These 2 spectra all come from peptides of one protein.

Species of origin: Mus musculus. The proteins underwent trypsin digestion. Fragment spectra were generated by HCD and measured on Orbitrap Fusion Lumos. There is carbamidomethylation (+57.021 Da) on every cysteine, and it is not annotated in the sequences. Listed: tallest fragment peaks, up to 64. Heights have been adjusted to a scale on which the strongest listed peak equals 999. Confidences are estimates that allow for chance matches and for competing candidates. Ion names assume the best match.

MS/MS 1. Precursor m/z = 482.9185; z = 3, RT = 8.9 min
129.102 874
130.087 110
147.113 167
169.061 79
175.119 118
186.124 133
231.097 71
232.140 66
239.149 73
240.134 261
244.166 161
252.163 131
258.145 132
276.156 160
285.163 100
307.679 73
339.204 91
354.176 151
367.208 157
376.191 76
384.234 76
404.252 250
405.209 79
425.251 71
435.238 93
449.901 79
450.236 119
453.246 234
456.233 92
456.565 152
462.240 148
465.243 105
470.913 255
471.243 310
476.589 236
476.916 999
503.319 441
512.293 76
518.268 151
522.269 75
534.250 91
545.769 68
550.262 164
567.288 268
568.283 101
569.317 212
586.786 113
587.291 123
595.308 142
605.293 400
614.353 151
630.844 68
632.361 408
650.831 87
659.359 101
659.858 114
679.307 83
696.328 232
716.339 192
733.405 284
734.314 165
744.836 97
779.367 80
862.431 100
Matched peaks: 129.102 y(1)-H2O, 130.087 y(1)-NH3, 147.113 y(1), 169.061 b(2)-H2O, 186.124 int(GK), 231.097 int(ET), 252.163 y(4)²⁺, 258.145 y(2)-H2O, 276.156 y(2), 307.679 y(5)-H2O²⁺, 354.176 b(4)-H2O, 367.208 y(6)²⁺, 404.252 y(3), 453.246 b(5)-H2O, 476.916 precursor-H2O³⁺, 503.319 y(4), 567.288 b(6)-H2O, 614.353 y(5)-H2O, 630.844 y(11)²⁺, 632.361 y(5), 650.831 b(12)²⁺, 659.359 y(12)²⁺, 659.858 y(12)²⁺+i, 696.328 b(7)-H2O, 733.405 y(6)
Top hit: EGGKVNETEVKEK - 99%

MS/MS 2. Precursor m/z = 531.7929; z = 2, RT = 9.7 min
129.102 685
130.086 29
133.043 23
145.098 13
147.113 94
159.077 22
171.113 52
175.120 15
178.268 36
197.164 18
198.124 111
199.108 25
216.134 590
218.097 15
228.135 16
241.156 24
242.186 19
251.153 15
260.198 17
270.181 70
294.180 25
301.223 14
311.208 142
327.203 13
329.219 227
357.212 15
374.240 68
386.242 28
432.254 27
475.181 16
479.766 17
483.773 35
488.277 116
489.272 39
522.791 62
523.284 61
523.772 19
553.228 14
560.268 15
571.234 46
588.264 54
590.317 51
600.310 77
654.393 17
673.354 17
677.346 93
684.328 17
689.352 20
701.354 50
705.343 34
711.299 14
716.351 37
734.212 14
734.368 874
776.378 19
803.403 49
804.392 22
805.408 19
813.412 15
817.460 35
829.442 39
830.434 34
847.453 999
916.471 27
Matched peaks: 129.102 y(1)-H2O, 130.086 y(1)-NH3, 147.113 y(1), 171.113 int(IG), 198.124 b(2)-H2O, 199.108 b(2)-NH3, 216.134 b(2), 228.135 b(5)-H2O²⁺, 242.186 y(2)-H2O, 260.198 y(2), 301.223 a(3), 311.208 b(3)-H2O, 329.219 b(3), 357.212 y(3)-NH3, 374.240 y(3), 386.242 b(4), 479.766 y(9)-NH3²⁺, 488.277 y(9)²⁺, 489.272 y(4), 522.791 precursor-H2O²⁺, 523.284 precursor-NH3²⁺, 590.317 y(5), 677.346 y(6), 689.352 b(7), 716.351 y(7)-H2O, 734.368 y(7), 829.442 y(8)-H2O, 830.434 y(8)-NH3, 847.453 y(8), 916.471 b(9)
Top hit: SKIGSTDNIK - 99%

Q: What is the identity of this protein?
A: Microtubule-associated protein 2 (Map2, P20357).